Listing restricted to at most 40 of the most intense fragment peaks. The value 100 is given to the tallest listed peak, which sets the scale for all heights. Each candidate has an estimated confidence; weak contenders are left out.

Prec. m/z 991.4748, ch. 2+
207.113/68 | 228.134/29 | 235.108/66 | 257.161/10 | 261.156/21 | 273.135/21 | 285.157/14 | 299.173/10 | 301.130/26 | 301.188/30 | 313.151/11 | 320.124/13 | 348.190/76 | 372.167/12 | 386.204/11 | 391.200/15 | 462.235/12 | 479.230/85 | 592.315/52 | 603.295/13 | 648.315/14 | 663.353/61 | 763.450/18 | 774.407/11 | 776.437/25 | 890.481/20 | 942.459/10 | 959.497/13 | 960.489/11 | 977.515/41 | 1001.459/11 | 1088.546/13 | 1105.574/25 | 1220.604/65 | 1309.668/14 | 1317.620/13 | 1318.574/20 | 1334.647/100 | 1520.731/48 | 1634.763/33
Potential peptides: {"AYINWNDQSNLALMSNK": "almost certain, 99%"}
Molecular formula: C86H132N24O28S | Calculated mass: 1980.9364 Da | Error: -0.7 ppm | Explained intensity: 84% | Backbone bonds with an ion: 14 of 16 | From protein: Nucleoporin NUP82 (NUP82, P40368) | Measured neutral mass: 1980.935 Da | Stretches of unproven order: A1-Y2, N16-K17
Fragment annotation:
1334.647: y(12)
479.230: y(4)
348.190: b(3)
207.113: a(2)
235.108: b(2)
1220.604: y(11)
663.353: y(6)
592.315: y(5)
1520.731: y(13)
977.515: y(9)
1634.763: b(14)
228.134: int IN
301.130: int NW
1105.574: y(10)
776.437: y(7)
261.156: y(2)
273.135: int NW-CO
890.481: y(8)
391.200: int YIN
648.315: b(5)
1317.620: y(12)-NH3
959.497: y(9)-H2O
1088.546: y(10)-NH3
462.235: b(4)
386.204: int SNLA
960.489: y(9)-NH3
299.173: int NLA

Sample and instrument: Sample from Saccharomyces cerevisiae. The study asks whether structural motifs in yeast nucleoporins drive co-translational assembly of nuclear pore subcomplexes. Quantitative mass spectrometry of StrepII-tagged Nsp1 pull-downs compared complex composition between Nup57 wild-type and Nup57 mutant strains (alpha-beta domain deletion and CCS1 chimeras with Nup82). The sample: material: affinity pull-down eluate. Digestion was done with trypsin. For these measurements the instrument was Orbitrap Fusion Lumos. Where isotope peaks gave a fragment's charge, it was converted to its singly charged m/z.